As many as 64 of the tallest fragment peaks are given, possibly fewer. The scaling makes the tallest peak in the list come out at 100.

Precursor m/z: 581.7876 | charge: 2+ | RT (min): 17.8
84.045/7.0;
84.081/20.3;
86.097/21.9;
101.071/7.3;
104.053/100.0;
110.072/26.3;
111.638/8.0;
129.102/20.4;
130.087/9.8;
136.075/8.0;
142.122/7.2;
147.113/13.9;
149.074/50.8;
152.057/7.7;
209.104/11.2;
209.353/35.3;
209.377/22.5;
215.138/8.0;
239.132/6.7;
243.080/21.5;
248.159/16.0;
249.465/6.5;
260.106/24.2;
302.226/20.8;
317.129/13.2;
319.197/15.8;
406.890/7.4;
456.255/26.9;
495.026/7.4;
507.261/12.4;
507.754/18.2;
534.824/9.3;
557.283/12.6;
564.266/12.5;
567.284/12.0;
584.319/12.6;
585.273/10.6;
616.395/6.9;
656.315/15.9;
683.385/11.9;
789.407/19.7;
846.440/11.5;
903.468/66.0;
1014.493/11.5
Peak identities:
immonium Q-17 84.045
immonium K-17 84.081
immonium Q 101.071
immonium M 104.053
immonium H 110.072
y1-18 129.102
y1-17 130.087
immonium Y 136.075
y1 147.113
internal HA 209.104
b2-17 243.080
y2 248.159
b2 260.106
b3 317.129
y3 319.197
y4 456.255
y9-18(2+) 507.261
y9-17(2+) 507.754
y5-17 567.284
y5 584.319
y6 683.385
y7 846.440
y8 903.468
y9-17 1014.493
First choice: MQGYVQHATK (prob. 99%)
PTMs: none; Formula: C50H79N15O15S; Share of listed intensity explained: 63%; Bonds covered: 8 of 9; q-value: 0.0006; Precursor neutral mass: 1161.561 Da; Stretches of unproven order: M1-Q2

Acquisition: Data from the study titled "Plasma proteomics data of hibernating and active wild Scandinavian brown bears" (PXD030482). Derived from Ursus arctos arctos. EDTA plasma denatured with deoxycholate, reduced, alkylated, 50K MWCO filtration, permeate trypsin digested, StageTip desalted; nanoLC (C18, 60 min gradient) Q Exactive HF, data-dependent top-20 HCD, positive mode. Enzyme used for proteolysis: trypsin. The instrument in this experiment was Q Exactive HF; ions were fragmented by HCD.